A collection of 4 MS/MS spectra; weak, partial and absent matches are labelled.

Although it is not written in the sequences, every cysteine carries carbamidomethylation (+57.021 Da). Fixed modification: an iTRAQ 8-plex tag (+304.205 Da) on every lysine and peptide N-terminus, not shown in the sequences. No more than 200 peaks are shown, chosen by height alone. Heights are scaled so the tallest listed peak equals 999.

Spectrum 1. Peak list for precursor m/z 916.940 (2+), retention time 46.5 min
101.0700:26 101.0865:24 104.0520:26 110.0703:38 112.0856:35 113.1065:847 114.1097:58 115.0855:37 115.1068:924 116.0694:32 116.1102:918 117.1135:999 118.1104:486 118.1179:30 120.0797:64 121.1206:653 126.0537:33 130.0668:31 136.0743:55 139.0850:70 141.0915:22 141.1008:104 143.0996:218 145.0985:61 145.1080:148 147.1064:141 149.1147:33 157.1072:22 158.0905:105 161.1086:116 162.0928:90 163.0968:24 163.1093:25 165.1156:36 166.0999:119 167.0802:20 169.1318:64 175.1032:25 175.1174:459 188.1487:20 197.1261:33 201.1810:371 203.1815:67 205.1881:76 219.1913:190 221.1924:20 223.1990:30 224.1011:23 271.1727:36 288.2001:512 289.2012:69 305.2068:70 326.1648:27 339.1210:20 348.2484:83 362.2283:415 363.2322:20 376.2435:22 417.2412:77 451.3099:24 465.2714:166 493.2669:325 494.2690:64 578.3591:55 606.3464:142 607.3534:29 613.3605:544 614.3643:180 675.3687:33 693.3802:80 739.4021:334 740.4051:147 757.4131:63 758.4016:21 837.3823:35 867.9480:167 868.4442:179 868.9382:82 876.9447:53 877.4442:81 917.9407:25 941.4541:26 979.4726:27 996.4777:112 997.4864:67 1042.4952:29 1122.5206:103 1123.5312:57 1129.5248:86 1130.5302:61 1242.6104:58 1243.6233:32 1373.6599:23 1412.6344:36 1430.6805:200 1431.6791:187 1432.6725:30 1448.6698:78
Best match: GMLSTSDGS(ph)PVELR
Est. probability: 0.99
Theoretical neutral mass: 1831.8694 Da | Species: Drosophila melanogaster
Fragment annotation: 104.0520 is imm M; 112.0856 is imm R-NH3; 113.1065 is tag reporter; 114.1097 is tag reporter; 115.1068 is tag reporter; 116.1102 is tag reporter; 117.1135 is tag reporter; 118.1104 is tag reporter; 118.1179 is tag reporter; 121.1206 is tag reporter; 157.1072 is y1-H2O; 158.0905 is y1-NH3; 169.1318 is internal PV-CO; 175.1174 is y1; 197.1261 is internal PV; 271.1727 is y2-NH3; 288.2001 is y2; 289.2012 is y2 M+1; 305.2068 is cleaved tag; 326.1648 is internal PVE; 362.2283 is b1; 363.2322 is b1 M+1; 417.2412 is y3; 465.2714 is a2; 493.2669 is b2; 494.2690 is b2 M+1; 578.3591 is a3; 606.3464 is b3; 607.3534 is b3 M+1; 613.3605 is y5; 614.3643 is y5 M+1; 675.3687 is b4-H2O; 693.3802 is b4; 739.4021 is y7-H3PO4; 740.4051 is y7-H3PO4 M+1; 837.3823 is y7; 867.9480 is p-H3PO4++; 868.4442 is p-H3PO4++ M+1; 868.9382 is p-H3PO4++ M+2; 941.4541 is y9-H3PO4; 996.4777 is b7; 997.4864 is b7 M+1; 1042.4952 is y10-H3PO4; 1122.5206 is b9-H3PO4; 1123.5312 is b9-H3PO4 M+1; 1129.5248 is y11-H3PO4; 1130.5302 is y11-H3PO4 M+1; 1242.6104 is y12-H3PO4; 1243.6233 is y12-H3PO4 M+1; 1373.6599 is y13-H3PO4

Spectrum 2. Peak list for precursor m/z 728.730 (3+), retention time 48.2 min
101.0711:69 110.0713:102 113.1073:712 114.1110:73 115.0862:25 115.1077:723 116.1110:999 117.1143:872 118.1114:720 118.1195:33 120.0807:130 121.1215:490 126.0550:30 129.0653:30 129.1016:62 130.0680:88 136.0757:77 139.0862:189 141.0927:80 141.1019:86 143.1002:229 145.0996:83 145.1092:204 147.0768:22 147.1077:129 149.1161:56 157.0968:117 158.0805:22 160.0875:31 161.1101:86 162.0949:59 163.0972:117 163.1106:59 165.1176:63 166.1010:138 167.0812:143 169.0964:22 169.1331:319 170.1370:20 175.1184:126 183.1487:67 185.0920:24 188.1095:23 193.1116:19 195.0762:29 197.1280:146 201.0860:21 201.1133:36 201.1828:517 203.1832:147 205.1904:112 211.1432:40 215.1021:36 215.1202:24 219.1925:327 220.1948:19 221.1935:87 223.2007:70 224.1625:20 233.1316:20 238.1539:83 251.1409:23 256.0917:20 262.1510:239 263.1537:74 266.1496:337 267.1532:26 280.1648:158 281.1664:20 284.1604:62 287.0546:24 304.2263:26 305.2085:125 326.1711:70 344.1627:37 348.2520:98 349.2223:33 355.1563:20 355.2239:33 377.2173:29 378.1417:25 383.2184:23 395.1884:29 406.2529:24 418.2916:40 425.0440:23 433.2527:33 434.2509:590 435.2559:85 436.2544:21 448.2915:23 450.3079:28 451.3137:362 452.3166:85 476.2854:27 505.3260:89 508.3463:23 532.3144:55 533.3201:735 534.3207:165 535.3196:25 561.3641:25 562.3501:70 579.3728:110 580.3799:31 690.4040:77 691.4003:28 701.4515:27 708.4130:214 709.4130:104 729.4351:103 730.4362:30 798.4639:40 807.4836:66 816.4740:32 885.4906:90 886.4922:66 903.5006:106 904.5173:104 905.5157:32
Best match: EVPVSSPLS(ph)PVEQK
Est. probability: 0.95
Theoretical neutral mass: 2183.1700 Da
Fragment annotation: 101.0711 is imm Q; 113.1073 is tag reporter; 114.1110 is tag reporter; 115.1077 is tag reporter; 116.1110 is tag reporter; 117.1143 is tag reporter; 118.1114 is tag reporter; 118.1195 is tag reporter; 121.1215 is tag reporter; 266.1496 is internal PVS-H2O; 267.1532 is internal PVS-H2O M+1; 284.1604 is internal PVS; 305.2085 is cleaved tag; 326.1711 is internal PVE; 378.1417 is internal PLS(ph); 406.2529 is a1; 434.2509 is b1; 435.2559 is b1 M+1; 451.3137 is y1; 452.3166 is y1 M+1; 505.3260 is a2; 533.3201 is b2; 534.3207 is b2 M+1; 535.3196 is b2 M+2; 561.3641 is y2-H2O; 562.3501 is y2-NH3; 579.3728 is y2; 580.3799 is y2 M+1; 690.4040 is y3-H2O; 708.4130 is y3; 709.4130 is y3 M+1; 798.4639 is b5-H2O; 807.4836 is y4; 816.4740 is b5; 885.4906 is b6-H2O; 886.4922 is b6-H2O M+1; 903.5006 is b6

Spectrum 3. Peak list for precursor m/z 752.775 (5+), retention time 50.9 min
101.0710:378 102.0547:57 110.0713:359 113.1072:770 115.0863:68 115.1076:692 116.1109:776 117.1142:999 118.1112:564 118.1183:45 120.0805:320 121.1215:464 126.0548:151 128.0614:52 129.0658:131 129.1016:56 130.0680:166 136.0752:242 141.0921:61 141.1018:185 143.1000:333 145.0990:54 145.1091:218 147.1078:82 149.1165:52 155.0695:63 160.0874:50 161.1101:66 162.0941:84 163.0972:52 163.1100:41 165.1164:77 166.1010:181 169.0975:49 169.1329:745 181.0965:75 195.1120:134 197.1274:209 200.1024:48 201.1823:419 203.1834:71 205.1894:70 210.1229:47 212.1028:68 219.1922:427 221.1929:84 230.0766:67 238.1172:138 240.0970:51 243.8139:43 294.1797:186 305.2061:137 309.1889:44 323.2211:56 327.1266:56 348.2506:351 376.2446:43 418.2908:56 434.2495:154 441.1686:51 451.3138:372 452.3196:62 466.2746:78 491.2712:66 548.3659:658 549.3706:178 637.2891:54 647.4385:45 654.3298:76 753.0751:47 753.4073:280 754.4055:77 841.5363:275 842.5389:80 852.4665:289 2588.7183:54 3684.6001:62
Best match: EGYVVPEMHPSANAAQQAGGDAGT(ph)PVPPVPK
Est. probability: 0.45
Lower-ranked matches: EGYVVPEMHPS(ph)ANAAQQAGGDAGTPVPPVPK (confidence 0.45)
The peaks do not settle the modification site.
Fragment annotation, taking the likeliest candidate: 101.0710 is imm Q; 102.0547 is imm E; 110.0713 is imm H; 113.1072 is tag reporter; 115.1076 is tag reporter; 116.1109 is tag reporter; 117.1142 is tag reporter; 118.1112 is tag reporter; 118.1183 is tag reporter; 121.1215 is tag reporter; 136.0752 is imm Y; 230.0766 is internal GGD; 294.1797 is internal PVP; 434.2495 is b1; 451.3138 is y1; 452.3196 is y1 M+1; 491.2712 is b2; 548.3659 is y2; 549.3706 is y2 M+1; 647.4385 is y3; 654.3298 is b3; 841.5363 is y5; 842.5389 is y5 M+1; 852.4665 is b5

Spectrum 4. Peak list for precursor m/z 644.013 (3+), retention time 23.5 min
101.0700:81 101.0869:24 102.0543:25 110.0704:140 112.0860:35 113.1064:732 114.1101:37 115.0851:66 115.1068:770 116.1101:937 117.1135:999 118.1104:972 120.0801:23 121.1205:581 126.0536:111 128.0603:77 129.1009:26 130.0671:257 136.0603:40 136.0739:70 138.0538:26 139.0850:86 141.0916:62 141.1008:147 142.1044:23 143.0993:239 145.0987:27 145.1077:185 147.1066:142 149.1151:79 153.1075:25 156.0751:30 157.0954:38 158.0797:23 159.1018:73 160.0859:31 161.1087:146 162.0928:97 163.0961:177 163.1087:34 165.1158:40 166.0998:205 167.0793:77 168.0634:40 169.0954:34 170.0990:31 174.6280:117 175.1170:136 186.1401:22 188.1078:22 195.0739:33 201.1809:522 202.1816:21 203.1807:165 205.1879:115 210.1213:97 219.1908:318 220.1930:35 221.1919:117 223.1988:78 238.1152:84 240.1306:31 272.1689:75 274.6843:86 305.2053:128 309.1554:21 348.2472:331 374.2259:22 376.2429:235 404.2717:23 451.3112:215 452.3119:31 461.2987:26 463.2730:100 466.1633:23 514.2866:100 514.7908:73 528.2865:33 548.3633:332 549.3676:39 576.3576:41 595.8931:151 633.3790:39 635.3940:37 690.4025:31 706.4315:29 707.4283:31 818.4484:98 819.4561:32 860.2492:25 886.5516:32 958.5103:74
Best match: ASIGGQAS(ph)PAASPK
Est. probability: 0.99
Theoretical neutral mass: 1929.0182 Da | Species: Drosophila melanogaster
Fragment annotation: 101.0700 is imm Q; 113.1064 is tag reporter; 114.1101 is tag reporter; 115.1068 is tag reporter; 116.1101 is tag reporter; 117.1135 is tag reporter; 118.1104 is tag reporter; 121.1205 is tag reporter; 274.6843 is y2++; 348.2472 is a1; 376.2429 is b1; 451.3112 is y1; 452.3119 is y1 M+1; 463.2730 is b2; 548.3633 is y2; 549.3676 is y2 M+1; 576.3576 is b3; 633.3790 is b4; 635.3940 is y3; 690.4025 is b5; 706.4315 is y4; 818.4484 is b6; 819.4561 is b6 M+1; 958.5103 is b8-H3PO4

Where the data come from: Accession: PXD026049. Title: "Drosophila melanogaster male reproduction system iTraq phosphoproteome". Derived from Drosophila melanogaster. Experimental condition: material: male reproductive system (testis, accessory gland, ejaculatory duct, ejaculatory bulb); extract: TiO2 phosphopeptide enrichment; mixed conditions: Wolbachia wMel-infected and uninfected males, 3 replicates each. Cleavage enzyme: trypsin. Data were collected with HCD fragmentation on Q Exactive HF.